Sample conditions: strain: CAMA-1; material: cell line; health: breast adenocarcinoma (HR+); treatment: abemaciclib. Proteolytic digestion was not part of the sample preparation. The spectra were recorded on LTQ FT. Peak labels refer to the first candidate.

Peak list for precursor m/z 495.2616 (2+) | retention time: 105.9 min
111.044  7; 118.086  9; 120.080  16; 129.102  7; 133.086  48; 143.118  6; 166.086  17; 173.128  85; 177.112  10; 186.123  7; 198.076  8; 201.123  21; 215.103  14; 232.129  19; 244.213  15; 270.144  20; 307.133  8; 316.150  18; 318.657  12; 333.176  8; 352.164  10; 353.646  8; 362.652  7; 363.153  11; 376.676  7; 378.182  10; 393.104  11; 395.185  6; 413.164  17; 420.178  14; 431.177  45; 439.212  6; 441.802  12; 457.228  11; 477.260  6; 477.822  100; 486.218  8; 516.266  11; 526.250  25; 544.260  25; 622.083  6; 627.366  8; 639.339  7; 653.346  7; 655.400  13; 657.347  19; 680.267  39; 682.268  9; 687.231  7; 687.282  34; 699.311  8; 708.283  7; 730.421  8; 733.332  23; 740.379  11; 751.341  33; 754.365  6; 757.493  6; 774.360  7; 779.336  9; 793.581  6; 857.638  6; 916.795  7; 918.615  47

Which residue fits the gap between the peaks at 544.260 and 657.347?
Measured gap 113.087 versus residue mass 113.084: a match to leucine or isoleucine (L/I).

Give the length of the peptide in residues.
Residue count: 9.

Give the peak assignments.
y1 +V 118.086, y2 +N 232.129, y3 +T 333.176, b2 +SL 201.123, b3 +D 316.150, b4 +D 431.177, b5 +L 544.260, b6 +L 657.347, y2-NH3 215.103, b4-H2O 413.164, b5-H2O 526.250, b6-H2O 639.339, b7-H2O 740.379, a2 173.128, a5 516.266, LDDL internal 457.228

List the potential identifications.
1. SLDDLLTNV (firm)

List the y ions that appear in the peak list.
y1, y2 and y3.

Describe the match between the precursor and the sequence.
The error is +1.0 ppm relative to the theoretical m/z of 495.2611.

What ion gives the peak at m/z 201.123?
The m/z 201.123 peak is b2, meaning the first 2 residues (SL), charge 1+.

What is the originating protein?
Epoxide hydrolase 1 (EPHX1, P07099), residues 350 to 358.